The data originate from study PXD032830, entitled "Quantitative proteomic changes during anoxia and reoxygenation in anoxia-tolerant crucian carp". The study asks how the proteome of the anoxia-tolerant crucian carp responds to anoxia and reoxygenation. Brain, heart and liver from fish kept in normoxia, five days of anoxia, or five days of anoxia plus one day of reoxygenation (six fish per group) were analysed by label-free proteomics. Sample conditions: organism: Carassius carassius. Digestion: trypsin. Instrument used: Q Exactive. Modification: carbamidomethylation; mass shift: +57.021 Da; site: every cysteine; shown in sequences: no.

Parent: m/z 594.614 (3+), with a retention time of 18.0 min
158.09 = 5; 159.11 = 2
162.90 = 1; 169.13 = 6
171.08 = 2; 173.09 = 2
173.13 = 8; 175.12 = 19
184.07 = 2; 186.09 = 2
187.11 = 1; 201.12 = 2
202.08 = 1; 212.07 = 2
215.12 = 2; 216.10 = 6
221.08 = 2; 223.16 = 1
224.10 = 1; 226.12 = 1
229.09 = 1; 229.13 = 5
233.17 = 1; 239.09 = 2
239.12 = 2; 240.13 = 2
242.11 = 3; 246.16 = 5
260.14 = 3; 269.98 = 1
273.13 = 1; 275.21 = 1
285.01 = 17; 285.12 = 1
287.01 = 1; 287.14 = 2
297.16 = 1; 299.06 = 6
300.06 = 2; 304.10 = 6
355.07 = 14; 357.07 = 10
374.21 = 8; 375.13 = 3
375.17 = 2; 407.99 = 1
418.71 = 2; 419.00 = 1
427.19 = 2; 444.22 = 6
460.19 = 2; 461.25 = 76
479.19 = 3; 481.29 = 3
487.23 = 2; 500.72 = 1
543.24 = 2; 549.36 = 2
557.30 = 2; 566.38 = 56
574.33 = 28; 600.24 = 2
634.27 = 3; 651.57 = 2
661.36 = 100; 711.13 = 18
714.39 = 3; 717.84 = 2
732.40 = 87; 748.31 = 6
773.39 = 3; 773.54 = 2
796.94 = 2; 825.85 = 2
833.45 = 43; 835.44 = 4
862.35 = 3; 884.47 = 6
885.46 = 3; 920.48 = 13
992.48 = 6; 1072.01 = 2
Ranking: {"MKDGMANNSTASISQAR": "99%"}
Molecular formula: C69H120N24O27S2
Backbone bonds with an ion: 13 of 16
Stretches of unproven order: M1-K2, G4-A6
Ions assigned:
- 158.09: y1-NH3
- 173.09: internal-TA
- 173.13: internal-SI-CO
- 175.12: y1
- 184.07: internal-NS-H2O
- 186.09: internal-AN
- 201.12: internal-SI
- 202.08: internal-NS
- 216.10: internal-SQ
- 229.09: internal-NN
- 229.13: y2-NH3
- 246.16: y2
- 260.14: b2
- 287.14: internal-SQA
- 304.10: internal-DGM
- 374.21: y3
- 375.13: internal-DGMA
- 375.17: b3
- 444.22: y4-NH3
- 461.25: y4
- 557.30: y5-NH3
- 574.33: y5
- 634.27: b6
- 661.36: y6
- 714.39: y7-H2O
- 732.40: y7
- 748.31: b7
- 833.45: y8
- 862.35: b8
- 920.48: y9